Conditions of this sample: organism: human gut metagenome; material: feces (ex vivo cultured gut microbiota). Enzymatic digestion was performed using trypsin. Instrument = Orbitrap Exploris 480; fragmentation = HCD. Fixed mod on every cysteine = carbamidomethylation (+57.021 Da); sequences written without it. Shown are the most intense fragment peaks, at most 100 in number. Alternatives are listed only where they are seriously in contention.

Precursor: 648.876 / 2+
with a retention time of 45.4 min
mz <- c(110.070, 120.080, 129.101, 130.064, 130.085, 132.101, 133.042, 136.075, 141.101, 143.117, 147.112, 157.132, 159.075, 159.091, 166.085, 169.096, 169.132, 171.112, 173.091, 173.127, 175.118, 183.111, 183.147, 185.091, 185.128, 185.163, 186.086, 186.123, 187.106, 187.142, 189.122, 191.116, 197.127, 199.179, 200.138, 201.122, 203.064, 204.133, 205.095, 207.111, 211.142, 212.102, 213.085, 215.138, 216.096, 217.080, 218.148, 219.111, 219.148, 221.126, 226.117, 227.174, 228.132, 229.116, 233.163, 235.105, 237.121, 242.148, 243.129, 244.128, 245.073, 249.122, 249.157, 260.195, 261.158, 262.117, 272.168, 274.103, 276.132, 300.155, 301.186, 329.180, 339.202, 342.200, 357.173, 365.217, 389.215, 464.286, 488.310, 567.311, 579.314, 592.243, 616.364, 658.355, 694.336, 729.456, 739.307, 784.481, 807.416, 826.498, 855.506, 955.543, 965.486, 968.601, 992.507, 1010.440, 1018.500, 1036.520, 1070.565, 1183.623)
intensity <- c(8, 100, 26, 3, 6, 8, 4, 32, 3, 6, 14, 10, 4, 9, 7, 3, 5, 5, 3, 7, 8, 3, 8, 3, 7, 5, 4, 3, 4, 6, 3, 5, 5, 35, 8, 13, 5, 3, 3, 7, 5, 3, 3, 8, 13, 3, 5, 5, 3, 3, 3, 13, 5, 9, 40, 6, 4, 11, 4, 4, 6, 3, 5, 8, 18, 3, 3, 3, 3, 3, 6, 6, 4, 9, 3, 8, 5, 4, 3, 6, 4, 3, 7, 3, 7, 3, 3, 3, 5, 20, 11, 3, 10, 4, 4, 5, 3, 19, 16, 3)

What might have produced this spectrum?
LLDEPLGALDLK
Confidence in the match: confident

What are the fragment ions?
y1-H2O at 129.101; y1-NH3 at 130.085; y1 at 147.112; a2 at 199.179; b2 at 227.174; y2 at 260.195; b3 at 342.200; y4 at 488.310; y6 at 616.364; y8 at 826.498; y9 at 955.543; y10 at 1070.565

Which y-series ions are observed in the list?
y1, y2, y4, y6, y8, y9 and y10.

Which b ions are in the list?
b2 and b3.

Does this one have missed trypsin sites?
Missed sites: 0.

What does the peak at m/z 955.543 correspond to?
m/z 955.543: y9, the last 9 residues (EPLGALDLK), charge 1+.